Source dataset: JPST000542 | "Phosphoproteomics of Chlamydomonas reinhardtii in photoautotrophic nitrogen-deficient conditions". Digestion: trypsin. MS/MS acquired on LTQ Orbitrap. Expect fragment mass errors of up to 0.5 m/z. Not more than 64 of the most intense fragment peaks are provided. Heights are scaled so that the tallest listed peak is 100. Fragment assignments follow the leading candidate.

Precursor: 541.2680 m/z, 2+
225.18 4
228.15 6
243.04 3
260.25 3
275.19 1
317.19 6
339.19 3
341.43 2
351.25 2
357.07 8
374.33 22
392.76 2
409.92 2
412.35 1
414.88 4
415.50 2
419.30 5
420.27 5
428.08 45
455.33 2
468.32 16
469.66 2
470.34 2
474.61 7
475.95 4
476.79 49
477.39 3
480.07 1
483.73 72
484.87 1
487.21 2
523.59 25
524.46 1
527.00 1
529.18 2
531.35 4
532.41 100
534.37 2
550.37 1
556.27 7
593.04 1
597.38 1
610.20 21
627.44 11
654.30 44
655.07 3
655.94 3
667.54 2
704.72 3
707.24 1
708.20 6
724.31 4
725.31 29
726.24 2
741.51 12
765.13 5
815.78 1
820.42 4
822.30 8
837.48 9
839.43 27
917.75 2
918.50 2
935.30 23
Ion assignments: 532.41 prec-H2O++; 476.79 y9++; 428.08 b4; 654.30 y6; 725.31 y7; 839.43 y8; 935.30 b9; 374.33 y4; 610.20 b6-H3PO4; 741.51 y8-H3PO4; 627.44 y7-H3PO4; 837.48 b9-H3PO4; 822.30 b8; 357.07 b3; 556.27 y6-H3PO4; 317.19 y3; 420.27 y8++; 765.13 b7; 225.18 b2-H2O; 724.31 b8-H3PO4; 339.19 b3-H2O; 260.25 y2; 726.24 y7 isotope; 470.34 y5-NH3; 918.50 b9-NH3
Candidate sequences:
1. [Acetyl]-SLNAS[Phospho]LGGLK (99%)
Theoretical neutral mass: 1080.5216 Da | Cleavages seen: 8 of 9 | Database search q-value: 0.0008 | Measured neutral mass: 1080.521 Da | Residues whose order the peaks leave open: S5-L6